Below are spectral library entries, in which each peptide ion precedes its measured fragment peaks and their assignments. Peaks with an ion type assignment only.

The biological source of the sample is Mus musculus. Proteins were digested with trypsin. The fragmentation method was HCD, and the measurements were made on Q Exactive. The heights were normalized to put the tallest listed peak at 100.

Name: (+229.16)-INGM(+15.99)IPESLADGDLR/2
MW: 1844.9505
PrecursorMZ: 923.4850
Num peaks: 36
112.087 2 immonium R-NH3
157.109 1 y1-H2O
158.093 5 y1-NH3
175.119 19 y1
201.124 2 int. SL
227.103 4 int. PE
230.171 56 tag ion
271.177 7 y2-NH3
288.083 2 int. DGD
288.203 100 y2
296.124 2 int. PES-H2O
314.135 2 int. PES
315.260 11 a1
343.254 12 b1
429.303 5 a2
457.298 8 b2
460.252 18 y4
486.323 1 a3
514.320 10 b3
597.357 22 b4-CH4SO
613.284 2 int. PESLAD
661.354 5 b4
710.440 16 b5-CH4SO
746.442 2 a5
774.437 2 b5
846.432 5 y8
891.484 15 precursor-CH4SO++
936.535 3 b7-CH4SO
1072.529 8 y10
1185.602 1 y11
1322.722 2 b11-CH4SO
1325.670 2 y13-CH4SO
1439.713 3 y14-CH4SO
1440.720 3 y14-CH4SO 13C
1494.767 2 b13-CH4SO
1495.768 3 b13-CH4SO 13C
Confidence: 0.99

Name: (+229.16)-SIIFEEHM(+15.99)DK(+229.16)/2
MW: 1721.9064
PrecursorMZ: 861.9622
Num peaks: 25
110.072 11 immonium H
230.170 100 tag ion
289.207 13 a1
317.203 56 b1
376.276 83 y1
402.292 24 a2
412.276 5 b2-H2O
430.287 67 b2
491.303 16 y2
515.377 10 a3
543.372 42 b3
574.340 28 y3-CH4SO
662.444 5 a4
690.440 18 b4
711.398 21 y4-CH4SO
819.481 30 b5
829.962 74 precursor-CH4SO++
840.442 9 y5-CH4SO
920.533 3 a6
948.524 29 b6
969.487 5 y6-CH4SO
1057.589 10 a7
1085.580 5 b7
1116.552 13 y7-CH4SO
1229.636 7 y8-CH4SO
Confidence: 0.99